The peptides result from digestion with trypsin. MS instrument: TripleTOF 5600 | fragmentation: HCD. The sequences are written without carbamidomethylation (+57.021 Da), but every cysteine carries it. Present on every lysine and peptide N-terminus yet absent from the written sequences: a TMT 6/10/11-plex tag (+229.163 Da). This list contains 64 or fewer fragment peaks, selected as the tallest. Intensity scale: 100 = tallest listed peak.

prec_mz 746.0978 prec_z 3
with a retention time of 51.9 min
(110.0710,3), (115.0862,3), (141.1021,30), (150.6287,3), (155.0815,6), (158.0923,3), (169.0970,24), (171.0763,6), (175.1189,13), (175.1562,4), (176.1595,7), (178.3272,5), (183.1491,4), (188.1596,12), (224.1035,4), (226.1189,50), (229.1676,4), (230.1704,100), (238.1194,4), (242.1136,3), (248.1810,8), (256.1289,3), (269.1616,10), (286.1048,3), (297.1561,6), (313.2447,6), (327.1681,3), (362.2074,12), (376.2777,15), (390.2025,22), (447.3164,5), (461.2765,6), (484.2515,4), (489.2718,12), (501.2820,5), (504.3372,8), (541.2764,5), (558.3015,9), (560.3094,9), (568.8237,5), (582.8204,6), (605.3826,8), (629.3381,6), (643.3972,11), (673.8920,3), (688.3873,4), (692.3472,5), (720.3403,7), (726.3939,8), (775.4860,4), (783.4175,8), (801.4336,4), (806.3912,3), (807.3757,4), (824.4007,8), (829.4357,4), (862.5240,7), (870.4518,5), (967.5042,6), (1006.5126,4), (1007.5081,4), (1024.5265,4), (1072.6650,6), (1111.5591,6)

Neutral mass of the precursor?
From (m/z − 1.00728) × 3 we get 2235.272 Da.

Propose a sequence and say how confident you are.
CVACSKPISGLTGAK 0.99

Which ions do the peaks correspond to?
230.17: intact tag
390.20: b1
376.28: y1
362.21: a1
489.27: b2
560.31: b3
504.34: y3
605.38: y4
862.52: y7
720.34: b4
1072.67: y9
461.28: a2
582.82: b6²⁺
692.35: a4
447.32: y2
775.49: y6
807.38: b5

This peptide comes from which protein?
Four and a half LIM domains protein 5 (FHL5, Q5TD97), residues 222 to 236.